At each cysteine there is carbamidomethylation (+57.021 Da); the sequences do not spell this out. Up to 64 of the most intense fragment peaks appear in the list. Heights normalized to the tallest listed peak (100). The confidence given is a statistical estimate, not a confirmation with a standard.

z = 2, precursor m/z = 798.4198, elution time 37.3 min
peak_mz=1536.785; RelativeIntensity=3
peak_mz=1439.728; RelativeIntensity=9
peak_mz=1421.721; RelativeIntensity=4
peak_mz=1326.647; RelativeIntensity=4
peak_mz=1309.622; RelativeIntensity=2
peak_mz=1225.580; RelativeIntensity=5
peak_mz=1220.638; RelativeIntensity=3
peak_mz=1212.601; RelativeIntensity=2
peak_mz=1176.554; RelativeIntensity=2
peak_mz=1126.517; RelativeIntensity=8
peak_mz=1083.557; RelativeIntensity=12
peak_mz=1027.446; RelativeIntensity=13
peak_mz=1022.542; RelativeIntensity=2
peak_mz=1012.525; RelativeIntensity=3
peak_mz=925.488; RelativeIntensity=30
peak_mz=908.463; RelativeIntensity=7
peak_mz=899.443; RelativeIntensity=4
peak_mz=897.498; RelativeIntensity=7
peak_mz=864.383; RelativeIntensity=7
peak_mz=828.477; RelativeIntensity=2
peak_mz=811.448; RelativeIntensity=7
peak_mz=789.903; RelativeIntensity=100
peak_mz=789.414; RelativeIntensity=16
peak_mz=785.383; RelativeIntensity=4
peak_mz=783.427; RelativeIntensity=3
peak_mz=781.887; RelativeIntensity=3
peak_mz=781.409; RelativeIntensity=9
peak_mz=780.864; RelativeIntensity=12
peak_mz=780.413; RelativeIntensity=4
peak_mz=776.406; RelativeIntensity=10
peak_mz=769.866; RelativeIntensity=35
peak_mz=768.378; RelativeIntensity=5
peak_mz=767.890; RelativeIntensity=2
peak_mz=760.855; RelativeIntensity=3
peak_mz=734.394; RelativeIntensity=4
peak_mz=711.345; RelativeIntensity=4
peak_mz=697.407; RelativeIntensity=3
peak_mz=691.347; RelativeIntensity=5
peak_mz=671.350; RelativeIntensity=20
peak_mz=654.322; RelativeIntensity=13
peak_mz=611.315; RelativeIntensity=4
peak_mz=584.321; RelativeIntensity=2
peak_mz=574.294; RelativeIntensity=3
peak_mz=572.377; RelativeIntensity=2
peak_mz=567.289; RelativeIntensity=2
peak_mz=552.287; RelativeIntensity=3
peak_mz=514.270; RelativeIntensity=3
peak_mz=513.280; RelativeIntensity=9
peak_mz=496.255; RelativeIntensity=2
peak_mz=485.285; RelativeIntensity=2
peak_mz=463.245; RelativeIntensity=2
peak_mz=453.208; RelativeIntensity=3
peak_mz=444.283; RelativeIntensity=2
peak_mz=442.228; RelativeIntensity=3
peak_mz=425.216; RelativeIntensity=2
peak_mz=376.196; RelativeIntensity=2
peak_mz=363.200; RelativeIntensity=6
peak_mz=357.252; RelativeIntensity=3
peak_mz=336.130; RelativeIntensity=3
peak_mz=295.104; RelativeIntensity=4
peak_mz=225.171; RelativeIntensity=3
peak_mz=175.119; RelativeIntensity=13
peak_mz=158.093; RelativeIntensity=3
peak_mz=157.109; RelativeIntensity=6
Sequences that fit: {"RINEALNNPPTSGGR": 0.99}
Mods: none
Formula: C65H110N24O23
Explained intensity: 62%
Bond coverage: 11 of 14
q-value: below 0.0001
Precursor neutral mass: 1594.825 Da
Order taken from the database: P10-T11, S12-G14
Fragment ions: 789.90 (p-NH3 2+); 925.49 (b8); 671.35 (y7); 789.41 (p-H2O 2+); 175.12 (y1); 654.32 (y7-NH3); 1083.56 (y11); 513.28 (b4); 1439.73 (y14); 908.46 (b8-NH3); 811.45 (b7); 897.50 (a8); 157.11 (y1-H2O); 785.38 (y8); 1326.65 (y13); 899.44 (y9); 1421.72 (b14); 697.41 (b6); 1012.53 (y10); 158.09 (y1-NH3); 574.29 (y6); 1220.64 (b11); 376.20 (y4); 496.26 (b4-NH3); 584.32 (b5); 463.25 (b8 2+); 485.29 (a4); 567.29 (b5-NH3); 1309.62 (y13-NH3); 1022.54 (b9); 1212.60 (y12)

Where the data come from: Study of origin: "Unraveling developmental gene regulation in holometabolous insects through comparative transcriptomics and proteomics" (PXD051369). Sample origin: Bombyx mori. The sample: material: whole animal; time: pupa, day 3 post-pupation; stage: pupa. The digest was prepared with trypsin. Fragmentation: HCD; instrument: Orbitrap Exploris 480.